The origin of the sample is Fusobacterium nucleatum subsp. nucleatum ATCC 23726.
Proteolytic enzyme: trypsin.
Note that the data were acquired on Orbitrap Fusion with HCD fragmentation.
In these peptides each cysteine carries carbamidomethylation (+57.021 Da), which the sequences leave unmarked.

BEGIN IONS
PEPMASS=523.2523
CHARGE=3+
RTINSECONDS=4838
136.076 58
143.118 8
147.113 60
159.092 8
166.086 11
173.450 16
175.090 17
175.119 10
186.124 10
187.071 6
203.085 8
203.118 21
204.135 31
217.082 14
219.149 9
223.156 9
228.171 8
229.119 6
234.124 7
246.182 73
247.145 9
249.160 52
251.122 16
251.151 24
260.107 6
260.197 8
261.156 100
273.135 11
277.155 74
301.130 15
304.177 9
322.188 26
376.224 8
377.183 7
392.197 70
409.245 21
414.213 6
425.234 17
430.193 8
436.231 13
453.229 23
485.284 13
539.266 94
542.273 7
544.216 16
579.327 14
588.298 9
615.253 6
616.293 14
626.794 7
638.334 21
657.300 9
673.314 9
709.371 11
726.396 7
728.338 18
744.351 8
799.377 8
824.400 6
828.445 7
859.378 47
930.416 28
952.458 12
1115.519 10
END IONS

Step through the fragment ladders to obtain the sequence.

The precursor has m/z 523.2523 and charge 3+, which gives a neutral mass of 1566.735 Da.

y ladder from the C-terminus, baseline water + proton = 19.018:
y1 147.113: +128.095 = K
y2 204.135: +57.022 = G
y3 261.156: +57.021 = G
y4 392.197: +131.041 = M
y5 539.266: +147.069 = F
y6 638.334: +99.068 = V
y7 709.371: +71.037 = A
y8 824.400: +115.029 = D
y(n) 952.458: +128.058 = a mass that would fit Q, or A + G
y(n) 1115.519: +163.061 = Y
Spacing between the final y ion and MH+: 452.22 = a stretch of undetermined residues

b ladder, read from the N-terminal end, beginning with a proton (1.007):
b2 203.085: +202.078 = a mass that would fit A + M, or D + S, or T + T
b4 453.229: +250.144 = a mass that would fit H + L/I
b5 616.293: +163.064 = Y
b6 673.314: +57.021 = G
b7 744.351: +71.037 = A
b8 859.378: +115.027 = D
b9 930.416: +71.038 = A

Combined: {202.078}{250.144}YGADAVFMGGK. These steps give only the mass of each gap.

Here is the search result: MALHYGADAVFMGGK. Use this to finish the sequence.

MA weighs 202.078, for the gap of 202.078.
LH weighs 250.143, for the gap of 250.144.
The whole peptide comes to 1566.732 Da, against 1566.735 measured.

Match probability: 99%
Annotated peaks:
147.11 y1+
204.14 y2+
261.16 y3+
392.20 y4+
539.27 y5+
638.33 y6+
709.37 y7+
824.40 y8+
952.46 y10+
1115.52 y11+
626.79 y12++
203.09 b2+
453.23 b4+
616.29 b5+
673.31 b6+
744.35 b7+
859.38 b8+
430.19 b8++
930.42 b9+
186.12 y2-H2O+
175.09 a2+
425.23 a4+
588.30 a5+
187.07 internal AD
219.15 internal VF-CO
223.16 internal LH-CO
247.15 internal VF
251.15 internal LH
273.14 internal HY-CO
301.13 internal HY
322.19 internal ALH
414.21 internal LHY
136.08 imm. Y